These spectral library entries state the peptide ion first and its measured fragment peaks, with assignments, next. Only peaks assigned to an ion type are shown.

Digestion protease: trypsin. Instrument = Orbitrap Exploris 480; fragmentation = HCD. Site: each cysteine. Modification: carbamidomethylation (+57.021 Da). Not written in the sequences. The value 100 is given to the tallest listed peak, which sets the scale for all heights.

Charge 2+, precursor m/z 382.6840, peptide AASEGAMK
-----
115.086;100.0 [a2]
129.102;46.8 [y1-H2O]
130.086;14.4 [y1-NH3]
131.081;4.0 [int. AS-CO]
143.081;47.2 [b2]
147.112;36.9 [y1]
159.076;5.7 [int. AS]
189.087;10.8 [int. SE-CO]
212.102;4.9 [b3-H2O]
217.082;8.2 [int. SE]
230.112;4.4 [b3]
260.142;4.6 [y2-H2O]
274.104;17.6 [int. SEG]
278.152;28.4 [y2]
345.140;19.7 [int. ASEG]
349.189;7.3 [y3]
398.166;5.7 [b5-H2O]
406.211;34.1 [y4]
517.241;5.9 [y5-H2O]
535.251;11.7 [y5]
622.284;58.1 [y6]
675.315;4.7 [y7-H2O]
693.319;19.2 [y7]
-----
Confidence: very strong, 99%